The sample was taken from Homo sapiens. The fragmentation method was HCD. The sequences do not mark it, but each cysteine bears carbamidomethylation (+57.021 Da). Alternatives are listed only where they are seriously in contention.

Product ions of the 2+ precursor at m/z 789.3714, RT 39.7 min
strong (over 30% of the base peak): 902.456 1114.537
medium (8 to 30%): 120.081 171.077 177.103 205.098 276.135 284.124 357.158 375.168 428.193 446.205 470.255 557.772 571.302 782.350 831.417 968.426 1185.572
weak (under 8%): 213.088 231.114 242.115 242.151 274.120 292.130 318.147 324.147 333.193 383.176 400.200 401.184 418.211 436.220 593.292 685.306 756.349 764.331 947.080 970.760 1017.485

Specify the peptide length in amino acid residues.
The peptide is 14 residues long.

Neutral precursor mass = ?
The neutral mass is 1576.728 Da, from (m/z − 1.00728) × 2.

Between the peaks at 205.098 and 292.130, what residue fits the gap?
Delta = 87.032; match: serine (S) (residue mass 87.032).

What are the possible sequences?
* GFSTAPDAPYTHWK, probability 99%

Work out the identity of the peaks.
120.081 is Imm-F, 177.103 is a2, 205.098 is b2, 213.088 is int PD, 274.120 is b3-H2O, 284.124 is int APD, 292.130 is b3, 324.147 is int HW, 333.193 is y2, 375.168 is b4-H2O, 446.205 is b5-H2O, 470.255 is y3, 557.772 is y9^2, 571.302 is y4, 593.292 is y10^2, 831.417 is y6, 902.456 is y7, 1017.485 is y8, 1114.537 is y9, 1185.572 is y10

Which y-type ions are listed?
y2, y3, y4, y6, y7, y8, y9 and y10.

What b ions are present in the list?
b2 and b3.

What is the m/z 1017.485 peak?
It is y8 at m/z 1017.485: the last 8 residues (DAPYTHWK), charge 1+.